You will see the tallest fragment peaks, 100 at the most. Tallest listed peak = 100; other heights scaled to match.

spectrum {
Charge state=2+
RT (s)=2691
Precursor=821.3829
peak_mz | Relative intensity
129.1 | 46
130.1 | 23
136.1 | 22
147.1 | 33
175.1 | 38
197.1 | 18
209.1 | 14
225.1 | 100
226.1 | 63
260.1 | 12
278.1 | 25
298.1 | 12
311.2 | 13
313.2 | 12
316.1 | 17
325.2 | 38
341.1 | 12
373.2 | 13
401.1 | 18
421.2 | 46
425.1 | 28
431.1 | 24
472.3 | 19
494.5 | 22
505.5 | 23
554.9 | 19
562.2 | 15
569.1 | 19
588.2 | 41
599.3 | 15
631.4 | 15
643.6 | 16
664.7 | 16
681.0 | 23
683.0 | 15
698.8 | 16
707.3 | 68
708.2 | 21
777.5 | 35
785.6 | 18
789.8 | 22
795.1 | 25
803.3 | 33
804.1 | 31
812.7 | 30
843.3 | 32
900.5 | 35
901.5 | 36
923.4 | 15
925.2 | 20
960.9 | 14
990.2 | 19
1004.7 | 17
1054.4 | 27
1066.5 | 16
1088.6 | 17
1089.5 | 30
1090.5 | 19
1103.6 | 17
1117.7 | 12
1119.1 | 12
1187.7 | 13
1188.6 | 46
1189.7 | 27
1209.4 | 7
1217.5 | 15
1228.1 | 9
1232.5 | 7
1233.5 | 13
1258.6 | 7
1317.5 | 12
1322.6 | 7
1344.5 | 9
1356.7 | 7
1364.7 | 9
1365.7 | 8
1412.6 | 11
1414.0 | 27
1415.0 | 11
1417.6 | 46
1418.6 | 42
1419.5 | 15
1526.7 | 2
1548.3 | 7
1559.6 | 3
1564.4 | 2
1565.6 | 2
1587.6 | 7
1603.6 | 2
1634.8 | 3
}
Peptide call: SHGQELDSSIYFMK (0.99)
Formula: C72H108N18O24S; Calculated mass: 1640.7505 Da; Cleavages seen: 8 of 13; Observed mass: 1640.751 Da
Peak assignments:
  129.1 y_1-H2O
  136.1 imm(Y)
  147.1 y_1
  197.1 a_2
  225.1 b_2
  260.1 y_2-H2O
  278.1 y_2
  425.1 y_3
  588.2 y_4
  681.0 y_11 2+
  683.0 b_12 2+
  812.7 parent-H2O 2+
  923.4 b_9-H2O
  1054.4 b_10
  1103.6 y_9
  1217.5 b_11
  1232.5 y_10
  1364.7 b_12
  1365.7 b_12 iso1
  1417.6 y_12
  1418.6 y_12 iso1

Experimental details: The sample material stems from Xenopus laevis. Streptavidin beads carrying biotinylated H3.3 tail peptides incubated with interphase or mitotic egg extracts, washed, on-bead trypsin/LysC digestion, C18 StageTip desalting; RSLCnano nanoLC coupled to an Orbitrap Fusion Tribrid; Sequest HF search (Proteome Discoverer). Conditions of this sample: material: egg extract; extract: biotinylated H3.3 N-terminal tail peptide pull-down, streptavidin beads. Enzymatic digestion was performed using trypsin. Fragmentation used: HCD. Fragments were measured at unit resolution, so match them within 0.5 m/z.